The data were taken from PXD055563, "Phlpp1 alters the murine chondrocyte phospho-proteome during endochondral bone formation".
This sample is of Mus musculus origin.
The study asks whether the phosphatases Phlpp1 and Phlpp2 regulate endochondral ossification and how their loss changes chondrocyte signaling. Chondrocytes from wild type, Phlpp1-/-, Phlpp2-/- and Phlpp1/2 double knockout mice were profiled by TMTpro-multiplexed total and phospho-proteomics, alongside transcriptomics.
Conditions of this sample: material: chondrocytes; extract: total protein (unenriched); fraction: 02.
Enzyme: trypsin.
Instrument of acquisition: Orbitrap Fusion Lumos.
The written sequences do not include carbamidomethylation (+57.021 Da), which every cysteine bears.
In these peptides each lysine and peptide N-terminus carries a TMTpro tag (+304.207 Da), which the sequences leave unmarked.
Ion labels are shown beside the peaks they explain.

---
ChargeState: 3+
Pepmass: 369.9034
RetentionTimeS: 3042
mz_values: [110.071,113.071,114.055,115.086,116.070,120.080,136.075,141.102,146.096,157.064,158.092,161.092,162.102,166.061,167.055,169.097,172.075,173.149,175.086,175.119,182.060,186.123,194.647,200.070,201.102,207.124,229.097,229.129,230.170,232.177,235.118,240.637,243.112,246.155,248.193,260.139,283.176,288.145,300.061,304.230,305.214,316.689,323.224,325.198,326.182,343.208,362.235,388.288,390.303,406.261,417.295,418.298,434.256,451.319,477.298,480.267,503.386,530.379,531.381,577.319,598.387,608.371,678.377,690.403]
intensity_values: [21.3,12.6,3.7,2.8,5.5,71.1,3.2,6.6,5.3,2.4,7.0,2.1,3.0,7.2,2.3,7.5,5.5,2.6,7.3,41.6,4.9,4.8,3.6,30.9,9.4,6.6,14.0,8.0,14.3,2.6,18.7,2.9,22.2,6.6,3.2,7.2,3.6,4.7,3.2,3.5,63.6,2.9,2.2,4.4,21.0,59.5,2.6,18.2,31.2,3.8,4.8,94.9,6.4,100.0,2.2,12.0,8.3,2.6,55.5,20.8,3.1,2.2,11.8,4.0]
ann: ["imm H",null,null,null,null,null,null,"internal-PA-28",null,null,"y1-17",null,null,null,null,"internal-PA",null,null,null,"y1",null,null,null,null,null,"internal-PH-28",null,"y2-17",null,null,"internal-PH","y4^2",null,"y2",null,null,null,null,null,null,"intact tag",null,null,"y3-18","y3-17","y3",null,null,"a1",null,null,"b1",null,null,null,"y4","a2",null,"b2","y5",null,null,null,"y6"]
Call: LLPHPAR
Confidence in the match: confident
Mods: only the fixed ones; Mass error: -0.1 ppm; Explained intensity: 54%; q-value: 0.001; Source protein: Tsukushi (Tsku, Q8CBR6); Protein positions: 173-179; Species: Mus musculus; Measured neutral mass: 1106.688 Da; Residues the ladder does not order: none